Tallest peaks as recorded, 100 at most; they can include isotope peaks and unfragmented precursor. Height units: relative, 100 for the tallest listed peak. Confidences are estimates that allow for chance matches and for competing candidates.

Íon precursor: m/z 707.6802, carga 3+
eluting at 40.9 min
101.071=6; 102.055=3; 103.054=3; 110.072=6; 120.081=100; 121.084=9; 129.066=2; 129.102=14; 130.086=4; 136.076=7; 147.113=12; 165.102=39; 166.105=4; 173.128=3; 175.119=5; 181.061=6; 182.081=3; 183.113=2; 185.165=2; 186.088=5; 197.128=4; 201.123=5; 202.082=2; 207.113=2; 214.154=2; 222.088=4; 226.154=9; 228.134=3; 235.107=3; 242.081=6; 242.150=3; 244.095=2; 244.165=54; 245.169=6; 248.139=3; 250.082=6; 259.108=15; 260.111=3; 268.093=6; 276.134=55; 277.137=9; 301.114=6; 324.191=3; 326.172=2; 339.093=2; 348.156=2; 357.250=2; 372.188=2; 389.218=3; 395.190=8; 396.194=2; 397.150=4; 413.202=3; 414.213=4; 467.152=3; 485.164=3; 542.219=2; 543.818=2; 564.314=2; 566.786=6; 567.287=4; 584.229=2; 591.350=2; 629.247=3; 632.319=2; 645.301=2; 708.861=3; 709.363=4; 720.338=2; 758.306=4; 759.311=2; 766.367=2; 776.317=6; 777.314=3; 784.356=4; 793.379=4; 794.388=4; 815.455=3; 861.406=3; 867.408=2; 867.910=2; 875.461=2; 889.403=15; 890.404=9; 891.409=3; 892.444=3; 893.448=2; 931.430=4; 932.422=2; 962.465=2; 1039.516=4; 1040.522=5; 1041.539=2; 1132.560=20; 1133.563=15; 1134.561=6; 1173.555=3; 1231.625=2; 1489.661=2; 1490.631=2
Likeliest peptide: FQISNN[Deamidated]GQVPC[Carbamidomethyl]HFSFIPK (85%); or FQISNNGQ[Deamidated]VPC[Carbamidomethyl]HFSFIPK (10%)
The peaks do not settle the modification site.
Modified residues: deamidation on N6 and carbamidomethylation on C11
Monoisotopic mass: 2120.0149 Da
Error: +1.8 ppm
Share of listed intensity explained: 64%
Stretches of unproven order: F1-Q2, S4-N5, N6-Q8, P10-F13, S14-F15
Peak annotations for the leading candidate: imm(Q) = 101.071; imm(H) = 110.072; imm(F) = 120.081; imm(F) isotope = 121.084; y(1)-H2O = 129.102; y(1)-NH3 = 130.086; y(1) = 147.113; int. IS-CO = 173.128; int. IS-H2O = 183.113; int. GQ = 186.088; int. VP = 197.128; int. IS = 201.123; int. SN = 202.082; int. FS-CO = 207.113; int. QI-CO = 214.154; y(2)-H2O = 226.154; int. QV = 228.134; int. FS = 235.107; int. QI = 242.150; y(2) = 244.165; y(2) isotope = 245.169; a(2) = 248.139; b(2)-NH3 = 259.108; b(2)-NH3 isotope = 260.111; b(2) = 276.134; b(2) isotope = 277.137; int. N[Deamidated]GQ = 301.114; y(3) = 357.250; b(3)-NH3 = 372.188; b(3) = 389.218; int. PC[Carbamidomethyl]HF = 542.219; y(9) 2+ = 566.786; y(9) 2+ isotope = 567.287; y(5) = 591.350; int. PC[Carbamidomethyl]HFS = 629.247; y(13) 2+ = 766.367; int. PC[Carbamidomethyl]HFSF = 776.317; int. PC[Carbamidomethyl]HFSF isotope = 777.314; y(9) = 1132.560; y(9) isotope = 1133.563; y(9) 2nd isotope = 1134.561; y(10) = 1231.625

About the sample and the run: This sample is of Homo sapiens origin. The sample: run type: fraction series; strain: HCCLM3; material: cells; health: hepatocellular carcinoma; method: Q Exactive, data-dependent LC-MS/MS. Fragmented using HCD.